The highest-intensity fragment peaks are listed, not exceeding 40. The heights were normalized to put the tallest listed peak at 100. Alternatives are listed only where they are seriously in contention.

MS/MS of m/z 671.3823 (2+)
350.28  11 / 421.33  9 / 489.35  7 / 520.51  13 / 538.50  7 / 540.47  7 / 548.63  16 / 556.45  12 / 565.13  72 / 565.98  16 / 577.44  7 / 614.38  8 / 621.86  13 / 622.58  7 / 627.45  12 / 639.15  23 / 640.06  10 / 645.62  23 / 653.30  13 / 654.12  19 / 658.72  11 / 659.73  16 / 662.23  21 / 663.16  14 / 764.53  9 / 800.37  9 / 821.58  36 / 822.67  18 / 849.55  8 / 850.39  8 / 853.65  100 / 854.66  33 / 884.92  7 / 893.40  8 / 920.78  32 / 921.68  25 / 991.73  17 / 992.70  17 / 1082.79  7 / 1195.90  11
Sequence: VFGGKPEAPAQLK, very strong
Elemental formula: C62H100N16O17 | Calculated monoisotopic mass: 1340.7452 Da | Precursor mass error: +3.6 ppm | Explained intensity: 31%
Annotation: b5 = 489.35; y5-18 = 538.50; y11^2 = 548.63; y5 = 556.45; y12^2 = 621.86; y6 = 627.45; y8 = 853.65; y8 iso1 = 854.66; b11 = 1082.79; b12 = 1195.90

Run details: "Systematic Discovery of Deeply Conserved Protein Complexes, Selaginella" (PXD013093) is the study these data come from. Source organism: Selaginella moellendorffii. Native extract in Tris/NaCl/NP40 buffer; SEC or triple-column ion exchange (PolyWax, PolyWax, PolyCAT) HPLC fractionation; SP3 or ultrafiltration buffer exchange, reduction/alkylation, trypsin digest, C18 desalting; 75 min data-dependent LC-MS/MS on Orbitrap Fusion/Lumos. Recorded for this sample: run type: fraction series; material: green tissue; extract: native protein extract, size exclusion chromatography; fraction: SEC fraction 26. Digestion protease: trypsin. Acquisition instrument: Orbitrap Fusion Lumos. Low-resolution MS/MS; allow 0.5 m/z on fragment masses.